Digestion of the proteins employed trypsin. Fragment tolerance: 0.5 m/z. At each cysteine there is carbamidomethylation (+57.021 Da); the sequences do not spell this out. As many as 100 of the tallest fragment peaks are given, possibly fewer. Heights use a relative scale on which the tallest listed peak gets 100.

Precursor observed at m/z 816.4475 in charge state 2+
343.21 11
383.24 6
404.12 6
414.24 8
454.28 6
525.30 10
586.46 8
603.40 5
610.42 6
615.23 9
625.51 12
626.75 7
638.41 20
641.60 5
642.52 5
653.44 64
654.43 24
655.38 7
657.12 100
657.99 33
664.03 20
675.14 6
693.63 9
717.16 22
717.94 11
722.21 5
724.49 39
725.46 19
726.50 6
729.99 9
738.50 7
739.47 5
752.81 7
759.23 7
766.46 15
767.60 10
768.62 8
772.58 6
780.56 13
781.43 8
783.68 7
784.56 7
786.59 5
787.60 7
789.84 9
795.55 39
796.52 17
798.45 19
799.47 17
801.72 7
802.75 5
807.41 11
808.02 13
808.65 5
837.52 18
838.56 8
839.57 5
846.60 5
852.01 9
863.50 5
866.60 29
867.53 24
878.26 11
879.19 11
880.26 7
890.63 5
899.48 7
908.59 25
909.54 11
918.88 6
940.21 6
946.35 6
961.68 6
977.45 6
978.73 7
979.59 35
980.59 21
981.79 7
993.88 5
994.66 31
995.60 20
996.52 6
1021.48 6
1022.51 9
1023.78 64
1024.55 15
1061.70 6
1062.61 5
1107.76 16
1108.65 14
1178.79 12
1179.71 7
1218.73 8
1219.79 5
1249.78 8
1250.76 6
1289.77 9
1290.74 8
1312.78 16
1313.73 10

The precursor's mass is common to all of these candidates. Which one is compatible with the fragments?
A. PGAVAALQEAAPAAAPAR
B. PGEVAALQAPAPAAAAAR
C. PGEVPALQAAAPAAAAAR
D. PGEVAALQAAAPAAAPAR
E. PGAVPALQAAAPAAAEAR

D, i.e. PGEVAALQAAAPAAAPAR.

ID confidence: 0.99
Ions assigned: 343.21 y3; 383.24 b4; 414.24 y4; 454.28 b5; 525.30 b6; 610.42 a7; 625.51 y14^2+; 638.41 b7; 653.44 y7; 654.43 y7 M+1; 724.49 y8; 725.46 y8 M+1; 738.50 a8; 766.46 b8; 795.55 y9; 796.52 y9 M+1; 807.41 parent-H2O^2+; 837.52 b9; 838.56 b9 M+1; 866.60 y10; 890.63 b10-H2O; 908.59 b10; 909.54 b10 M+1; 961.68 b11-H2O; 979.59 b11; 980.59 b11 M+1; 994.66 y11; 995.60 y11 M+1; 1107.76 y12; 1108.65 y12 M+1; 1178.79 y13; 1179.71 y13 M+1; 1218.73 b14; 1219.79 b14 M+1; 1249.78 y14; 1250.76 y14 M+1; 1289.77 b15; 1290.74 b15 M+1